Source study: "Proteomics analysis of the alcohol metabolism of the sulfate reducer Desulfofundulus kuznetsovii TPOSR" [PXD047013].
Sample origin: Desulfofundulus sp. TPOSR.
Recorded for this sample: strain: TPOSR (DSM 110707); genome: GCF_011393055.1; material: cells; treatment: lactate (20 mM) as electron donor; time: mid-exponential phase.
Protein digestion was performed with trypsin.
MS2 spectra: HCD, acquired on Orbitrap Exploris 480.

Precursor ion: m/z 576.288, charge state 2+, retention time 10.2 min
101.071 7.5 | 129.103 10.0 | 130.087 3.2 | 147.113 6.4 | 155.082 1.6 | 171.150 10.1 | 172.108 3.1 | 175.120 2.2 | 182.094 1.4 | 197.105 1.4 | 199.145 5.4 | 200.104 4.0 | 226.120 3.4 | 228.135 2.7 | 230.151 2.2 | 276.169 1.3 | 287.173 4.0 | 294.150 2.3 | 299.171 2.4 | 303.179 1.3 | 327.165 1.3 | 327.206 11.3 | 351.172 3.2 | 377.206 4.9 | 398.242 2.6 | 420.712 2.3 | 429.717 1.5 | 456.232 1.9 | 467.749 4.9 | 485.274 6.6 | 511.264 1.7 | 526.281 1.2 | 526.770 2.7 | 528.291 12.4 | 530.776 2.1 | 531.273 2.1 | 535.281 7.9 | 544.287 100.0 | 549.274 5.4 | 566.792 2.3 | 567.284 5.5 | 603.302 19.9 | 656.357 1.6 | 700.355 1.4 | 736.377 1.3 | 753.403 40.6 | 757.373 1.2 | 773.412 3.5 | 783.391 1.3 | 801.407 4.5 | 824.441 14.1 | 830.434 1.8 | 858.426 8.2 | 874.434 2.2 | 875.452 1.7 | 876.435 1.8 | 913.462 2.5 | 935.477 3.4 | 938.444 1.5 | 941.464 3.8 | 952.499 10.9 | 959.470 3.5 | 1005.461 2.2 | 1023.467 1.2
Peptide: GRGGAGFPTGM(ox)K - 99%
Formula: C48H78N16O15S | Theoretical neutral mass: 1150.5553 Da | Precursor neutral mass: 1150.561 Da
Fragment matches: y(1) 147.11 | y(2) 294.15 | y(3) 351.17 | y(5) 549.27 | y(10) 938.44 | b(6) 456.23 | b(7) 603.30 | b(8) 700.36 | b(9) 801.41 | b(10) 858.43 | b(10)++ 429.72 | b(11) 1005.46 | y(1)-H2O 129.10 | y(1)-NH3 130.09 | y(2)-CH4SO 230.15 | y(3)-CH4SO 287.17 | y(5)-CH4SO 485.27 | b(2)-NH3 197.11 | b(9)-H2O 783.39 | b(10)-H2O++ 420.71 | b(11)-CH4SO 941.46 | a(9) 773.41 | a(10) 830.43 | precursor-CH4SO++ 544.29 | precursor-H2O++ 567.28